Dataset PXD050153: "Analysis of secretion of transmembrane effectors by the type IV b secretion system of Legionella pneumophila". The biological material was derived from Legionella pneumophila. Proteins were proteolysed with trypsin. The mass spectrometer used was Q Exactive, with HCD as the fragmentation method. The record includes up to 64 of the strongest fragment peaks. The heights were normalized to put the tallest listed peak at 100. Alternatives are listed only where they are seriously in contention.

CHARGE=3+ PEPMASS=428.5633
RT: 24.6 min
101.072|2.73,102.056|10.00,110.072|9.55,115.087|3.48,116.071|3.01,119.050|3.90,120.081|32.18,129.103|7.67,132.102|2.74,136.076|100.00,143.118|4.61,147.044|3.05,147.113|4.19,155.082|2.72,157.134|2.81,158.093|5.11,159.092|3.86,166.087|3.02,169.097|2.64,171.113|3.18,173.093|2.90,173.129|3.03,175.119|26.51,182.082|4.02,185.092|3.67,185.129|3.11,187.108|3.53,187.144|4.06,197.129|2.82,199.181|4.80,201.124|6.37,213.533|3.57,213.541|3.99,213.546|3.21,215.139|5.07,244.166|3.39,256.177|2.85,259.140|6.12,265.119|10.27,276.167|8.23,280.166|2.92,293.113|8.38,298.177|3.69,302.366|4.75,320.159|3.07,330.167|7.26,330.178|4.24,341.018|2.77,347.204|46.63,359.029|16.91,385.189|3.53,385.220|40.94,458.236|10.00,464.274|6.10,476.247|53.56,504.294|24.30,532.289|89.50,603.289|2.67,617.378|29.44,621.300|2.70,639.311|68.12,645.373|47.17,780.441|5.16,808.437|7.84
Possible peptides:
1. RVEFIYEATR 99%
Modified residues: none
Formula: C58H90N16O17
Error: +0.8 ppm
Matched intensity: 80%
Measured neutral mass: 1282.668 Da
Order not shown by the fragments: R1-V2
Peak identities:
  175.119 y1
  276.167 y2
  347.204 y3
  476.247 y4
  639.311 y5
  320.159 y5²⁺
  256.177 b2
  385.220 b3
  532.289 b4
  645.373 b5
  808.437 b6
  158.093 y1-NH3
  259.140 y2-NH3
  330.178 y3-NH3
  458.236 y4-H2O
  621.300 y5-H2O
  504.294 a4
  617.378 a5
  780.441 a6
  155.082 int. AT-H2O
  173.093 int. AT
  265.119 int. YE-CO
  293.113 int. YE
  102.056 immonium E
  120.081 immonium F
  136.076 immonium Y